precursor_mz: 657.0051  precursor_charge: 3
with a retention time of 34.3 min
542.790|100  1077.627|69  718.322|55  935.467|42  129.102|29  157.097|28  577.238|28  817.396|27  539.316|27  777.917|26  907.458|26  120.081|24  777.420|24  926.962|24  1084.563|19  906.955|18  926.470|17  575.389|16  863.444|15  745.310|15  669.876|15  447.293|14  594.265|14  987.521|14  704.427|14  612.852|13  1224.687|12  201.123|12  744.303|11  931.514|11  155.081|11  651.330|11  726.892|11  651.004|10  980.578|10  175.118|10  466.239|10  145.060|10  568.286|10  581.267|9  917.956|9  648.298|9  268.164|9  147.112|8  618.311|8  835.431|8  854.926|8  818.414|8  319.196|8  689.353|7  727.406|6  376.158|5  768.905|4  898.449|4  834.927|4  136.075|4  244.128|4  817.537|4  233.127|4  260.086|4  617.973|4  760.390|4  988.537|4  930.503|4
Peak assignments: y1 +K (147.112); y4 +TAK (447.293); y5 +K (575.389); y6 +E (704.427); y8 +YL (980.578); y9 +P (1077.627); y9^2+ (539.316); y10 +F (1224.687); y10^2+ (612.852); y11^2+ +N (669.876); y12^2+ +N (726.892); y13^2+ +T (777.420); y14^2+ +D (834.927); y15^2+ +G (863.444); y16^2+ +S (906.955); y17^2+ +G (935.467); b2 +VG (157.097); b3 +S (244.128); b8 (745.310); y13-NH3^2+ (768.905); y15-NH3^2+ (854.926); y16-NH3^2+ (898.449); y17-H2O^2+ (926.470); y17-NH3^2+ (926.962); a2 (129.102); prec-H2O^3+ (651.004); prec-NH3^3+ (651.330); int(GS) (145.060); int(SGD) (260.086); int(NNF) (376.158); F immonium (120.081); Y immonium (136.075); y13^2+ M+1 (777.917); y14^2+ M+1 (835.431); y16^2+ M+1 (907.458)
Candidates, best first:
1. VGSGDTNNFPYLEKTAKK - 0.99
Formula: C87H137N23O29
Error: -0.9 ppm
Intensity explained: 57%
Bond coverage: 14 of 17
Neutral mass: 1967.993 Da

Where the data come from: In terms of species, the sample is from Homo sapiens. Protease used: trypsin. Precursors were fragmented using HCD.